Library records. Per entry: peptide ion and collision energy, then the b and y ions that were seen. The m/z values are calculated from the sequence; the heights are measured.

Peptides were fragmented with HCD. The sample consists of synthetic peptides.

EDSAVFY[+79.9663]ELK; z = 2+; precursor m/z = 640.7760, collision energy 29
147.1128	120	y1
245.0768	110	b2
260.1969	50	y2
332.1089	60	b3
389.2395	20	y3
403.1460	30	b4
439.7066	60	y6++
502.2144	20	b5
632.2691	250	y4
779.3375	999	y5
878.4059	480	y6
1036.4751	210	y8
1151.5021	20	y9

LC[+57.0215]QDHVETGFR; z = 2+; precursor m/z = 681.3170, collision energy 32
175.1190	200	y1
274.1220	480	b2
322.1874	50	y2
379.2088	210	y3
423.2169	270	y7++
480.2565	450	y4
480.7303	110	y8++
517.2075	60	b4
544.7596	260	y9++
609.2991	839	y5
624.7750	999	y10++
654.2664	230	b5
708.3675	619	y6
753.3348	160	b6
845.4265	809	y7
882.3774	90	b7
960.4534	559	y8
1088.5120	669	y9
1248.5426	50	y10

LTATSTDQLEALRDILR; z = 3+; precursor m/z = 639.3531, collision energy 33
175.1190	130	y1
215.1390	190	b2
288.2030	10	y2
387.2238	10	b4
401.2871	140	y3
428.7718	50	y7++
493.2931	20	y8++
516.3140	20	y4
549.8351	30	y9++
613.8644	300	y10++
671.3779	120	y11++
721.9017	220	y12++
765.4177	460	y13++
815.9416	519	y14++
851.4601	999	y15++
856.5363	20	y7
901.9839	350	y16++

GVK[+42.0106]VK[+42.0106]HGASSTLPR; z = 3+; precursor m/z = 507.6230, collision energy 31
157.0972	100	b2
175.1190	30	y1
272.1717	80	y2
327.2027	120	b3
367.2214	10	b6++
385.2558	40	y3
395.7321	10	b7++
426.2711	10	b4
431.2507	10	b8++
463.2462	260	y9++
486.3035	70	y4
548.2989	280	y10++
573.3355	90	y5
597.8331	260	y11++
660.3675	180	y6
673.8750	70	b13++
682.8859	999	y12++
731.4046	70	y7
732.4201	20	y13++
788.4261	290	y8
861.4941	10	b8
925.4850	200	y9
1095.5906	50	y10

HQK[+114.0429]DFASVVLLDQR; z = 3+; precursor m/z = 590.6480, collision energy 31
175.1190	80	y1
266.1248	60	b2
303.1775	649	y2
418.2045	250	y3
421.2012	50	b6++
464.7172	130	b7++
508.2627	30	b3
514.2514	140	b8++
531.2885	629	y4
563.7856	60	b9++
623.2896	40	b4
644.3726	999	y5
743.4410	719	y6
770.3580	60	b5
841.3951	150	b6
928.4272	150	b7
929.5414	170	y8
1000.5786	40	y9
1027.4956	170	b8
1126.5640	60	b9

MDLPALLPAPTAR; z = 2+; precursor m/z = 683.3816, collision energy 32
175.1190	20	y1
247.0747	170	b2
306.6768	10	y6++
360.1588	60	b3
444.2565	40	y4
457.2115	10	b4
503.8058	70	y10++
515.2936	20	y5
528.2487	50	b5
560.3478	10	y11++
612.3464	999	y6
641.3327	80	b6
725.4304	270	y7
754.4167	20	b7
838.5145	130	y8
909.5516	100	y9
1006.6044	320	y10